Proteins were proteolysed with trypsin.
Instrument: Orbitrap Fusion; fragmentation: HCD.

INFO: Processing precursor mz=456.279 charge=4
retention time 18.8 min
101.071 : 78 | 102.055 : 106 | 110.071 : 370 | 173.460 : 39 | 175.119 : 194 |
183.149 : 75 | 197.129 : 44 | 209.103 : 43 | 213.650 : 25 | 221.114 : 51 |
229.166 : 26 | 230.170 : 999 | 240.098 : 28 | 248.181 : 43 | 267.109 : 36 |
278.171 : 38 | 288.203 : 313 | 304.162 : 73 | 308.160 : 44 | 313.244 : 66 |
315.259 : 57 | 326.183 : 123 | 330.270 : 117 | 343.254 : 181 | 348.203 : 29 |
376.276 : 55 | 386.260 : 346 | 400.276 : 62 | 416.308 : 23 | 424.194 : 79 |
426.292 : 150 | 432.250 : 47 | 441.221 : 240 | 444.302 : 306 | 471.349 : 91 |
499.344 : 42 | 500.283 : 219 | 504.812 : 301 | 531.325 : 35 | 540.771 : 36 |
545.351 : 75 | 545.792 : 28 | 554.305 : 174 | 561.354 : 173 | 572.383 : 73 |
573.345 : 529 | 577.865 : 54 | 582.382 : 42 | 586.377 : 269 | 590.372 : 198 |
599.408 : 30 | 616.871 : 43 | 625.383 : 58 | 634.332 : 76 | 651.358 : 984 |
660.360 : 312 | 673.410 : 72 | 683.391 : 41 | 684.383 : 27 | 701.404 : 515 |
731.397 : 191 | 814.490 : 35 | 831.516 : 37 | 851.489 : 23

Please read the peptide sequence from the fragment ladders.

With m/z 456.279 and charge 4+, the precursor has a neutral mass of 1821.087 Da.

y-ion series, C-terminus onward, starting at 19.018 (water plus a proton):
y1 175.119: +156.101 = R
y2 304.162: +129.043 = E
y3 441.221: +137.059 = H
y4 554.305: +113.084 = L/I
y5 651.358: +97.053 = P
Gap between the last y ion and the whole peptide (MH+): 1170.74 = a gap of unknown composition

Starting from a proton (1.007), the b series reads from the N-terminus:
b1 343.254: +342.247 = L/I with the terminal +229.16
b2 444.302: +101.048 = T
b3 573.345: +129.043 = E
b4 701.404: +128.059 = Q
b5 814.490: +113.086 = L/I

From b 814.490, y 651.358 and the neutral mass: 357.25 = K(+229.16)

Sequence matched: (tmt)-LTEQLK(tmt)PLHER (theoretical mass 1821.088 Da). The steps do not tell L from I, so the letters chosen there are not shown by the ladders.

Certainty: confident
Peaks accounted for: 101.071 -> immonium Q, 102.055 -> immonium E, 110.071 -> immonium H, 175.119 -> y1, 221.114 -> y3^2, 230.170 -> cleaved tag, 267.109 -> internal HE, 304.162 -> y2, 315.259 -> a1, 326.183 -> y5^2, 343.254 -> b1, 348.203 -> internal PLH, 416.308 -> a2, 424.194 -> y3-NH3, 426.292 -> b2-H2O, 441.221 -> y3, 444.302 -> b2, 471.349 -> internal LK(tmt), 504.812 -> y6^2, 545.351 -> a3, 554.305 -> y4, 561.354 -> y7^2, 573.345 -> b3, 577.865 -> b6-NH3^2, 586.377 -> b6^2, 599.408 -> internal QLK(tmt), 616.871 -> y8-NH3^2, 625.383 -> y8^2, 634.332 -> y5-NH3, 651.358 -> y5, 673.410 -> a4, 683.391 -> b4-H2O, 684.383 -> b4-NH3, 701.404 -> b4, 814.490 -> b5